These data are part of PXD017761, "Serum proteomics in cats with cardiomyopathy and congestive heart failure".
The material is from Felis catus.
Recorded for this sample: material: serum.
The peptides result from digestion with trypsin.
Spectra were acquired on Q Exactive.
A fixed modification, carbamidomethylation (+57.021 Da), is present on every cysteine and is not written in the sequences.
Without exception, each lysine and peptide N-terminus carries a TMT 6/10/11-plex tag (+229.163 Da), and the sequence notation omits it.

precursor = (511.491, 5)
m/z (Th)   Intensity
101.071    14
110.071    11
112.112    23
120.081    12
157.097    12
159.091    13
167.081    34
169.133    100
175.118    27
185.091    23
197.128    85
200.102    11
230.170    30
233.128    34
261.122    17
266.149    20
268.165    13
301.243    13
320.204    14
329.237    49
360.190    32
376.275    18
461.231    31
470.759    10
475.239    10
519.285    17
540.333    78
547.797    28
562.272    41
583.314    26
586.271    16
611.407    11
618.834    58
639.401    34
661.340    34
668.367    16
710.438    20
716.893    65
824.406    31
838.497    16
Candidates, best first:
#1 VPNVAQPSVPVAAGPVVRPCPGR (0.99)
PTMs: only the fixed ones; Backbone bonds with an ion: 14 of 22; Protein's organism: Felis catus; Observed mass: 2552.419 Da; Order taken from the database: P2-N3, P7-V9, V16-R18, P19-G22
Explained peaks: {"101.071": "imm. Q", "157.097": "int(PS-CO)", "167.081": "int(PS-H2O)", "169.133": "int(VP-CO)", "175.118": "y1", "185.091": "int(PS)", "197.128": "int(VP)", "200.102": "int(AQ)", "230.170": "tag ion", "268.165": "int(PVA)", "301.243": "a1", "329.237": "b1", "470.759": "y8^2", "519.285": "y9^2", "540.333": "b3", "547.797": "y10^2", "583.314": "y11^2", "586.271": "y5", "611.407": "a4", "618.834": "y12^2", "639.401": "b4", "668.367": "y13^2", "710.438": "b5", "716.893": "y14^2", "838.497": "b6"}